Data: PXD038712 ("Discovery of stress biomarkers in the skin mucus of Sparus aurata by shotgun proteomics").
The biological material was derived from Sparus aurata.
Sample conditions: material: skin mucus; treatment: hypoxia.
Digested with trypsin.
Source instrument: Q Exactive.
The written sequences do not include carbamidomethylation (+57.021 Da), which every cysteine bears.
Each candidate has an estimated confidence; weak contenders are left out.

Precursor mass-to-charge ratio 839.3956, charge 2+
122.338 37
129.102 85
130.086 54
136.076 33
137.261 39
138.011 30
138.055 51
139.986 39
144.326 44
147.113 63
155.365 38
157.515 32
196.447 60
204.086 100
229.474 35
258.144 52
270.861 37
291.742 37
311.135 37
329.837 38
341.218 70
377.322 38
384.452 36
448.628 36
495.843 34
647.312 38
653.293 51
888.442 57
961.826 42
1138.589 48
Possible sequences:
1. (pyro)-QAQDNLHEQVQEQK: 90%
Formula: C69H108N22O27 | Theoretical neutral mass: 1676.7754 Da | Share of listed intensity explained: 32% | Bond coverage: 5 of 13 | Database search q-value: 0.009 | Neutral mass: 1676.777 Da | Stretches of unproven order: Q1-Q3, D4-N5, E8-Q13
Matched peaks: {"y1": 147.113, "y7": 888.442, "y9": 1138.589, "b3": 311.135, "b6": 653.293, "y1-H2O": 129.102, "y1-NH3": 130.086, "y2-NH3": 258.144}